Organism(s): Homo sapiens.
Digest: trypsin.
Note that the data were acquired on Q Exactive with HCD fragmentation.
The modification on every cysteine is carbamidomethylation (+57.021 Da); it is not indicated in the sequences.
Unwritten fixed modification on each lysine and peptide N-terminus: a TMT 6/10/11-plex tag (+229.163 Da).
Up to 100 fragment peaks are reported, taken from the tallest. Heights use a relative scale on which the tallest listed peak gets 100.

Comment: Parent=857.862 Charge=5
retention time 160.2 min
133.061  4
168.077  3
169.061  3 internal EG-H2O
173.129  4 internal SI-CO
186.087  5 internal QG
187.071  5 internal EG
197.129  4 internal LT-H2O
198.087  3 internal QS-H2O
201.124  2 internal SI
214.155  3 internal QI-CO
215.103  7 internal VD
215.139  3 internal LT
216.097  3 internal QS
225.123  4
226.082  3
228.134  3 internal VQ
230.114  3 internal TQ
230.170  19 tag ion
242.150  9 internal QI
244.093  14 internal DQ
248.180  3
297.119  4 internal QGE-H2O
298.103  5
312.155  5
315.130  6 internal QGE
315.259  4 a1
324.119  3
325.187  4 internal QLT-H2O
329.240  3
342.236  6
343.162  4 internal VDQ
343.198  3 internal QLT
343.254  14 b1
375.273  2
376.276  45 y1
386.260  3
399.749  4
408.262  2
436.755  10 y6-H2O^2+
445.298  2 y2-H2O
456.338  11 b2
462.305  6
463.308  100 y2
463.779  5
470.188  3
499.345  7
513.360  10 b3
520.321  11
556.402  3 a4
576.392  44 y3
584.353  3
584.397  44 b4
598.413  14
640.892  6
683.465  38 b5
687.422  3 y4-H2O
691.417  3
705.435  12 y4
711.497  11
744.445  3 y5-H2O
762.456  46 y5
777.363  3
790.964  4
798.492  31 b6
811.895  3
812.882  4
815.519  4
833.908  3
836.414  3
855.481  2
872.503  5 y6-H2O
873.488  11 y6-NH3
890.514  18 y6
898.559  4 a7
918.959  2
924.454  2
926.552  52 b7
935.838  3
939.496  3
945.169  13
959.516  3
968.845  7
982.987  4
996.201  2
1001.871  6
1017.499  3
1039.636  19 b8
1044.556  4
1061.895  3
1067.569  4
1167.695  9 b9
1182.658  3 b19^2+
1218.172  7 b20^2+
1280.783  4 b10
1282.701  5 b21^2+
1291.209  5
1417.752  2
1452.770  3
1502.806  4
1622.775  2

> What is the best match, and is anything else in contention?
1) IIGAVDQIQLTQAQLEERQAEM(ox)EGAVQSIQGELSK (prob. 99%)

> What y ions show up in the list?
y1, y2, y3, y4, y5 and y6.

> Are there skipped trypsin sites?
Yes: after R18 (1 in all).

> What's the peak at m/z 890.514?
Peak at m/z 890.514, assigned y6: the last 6 residues (QGELSK), charge 1+.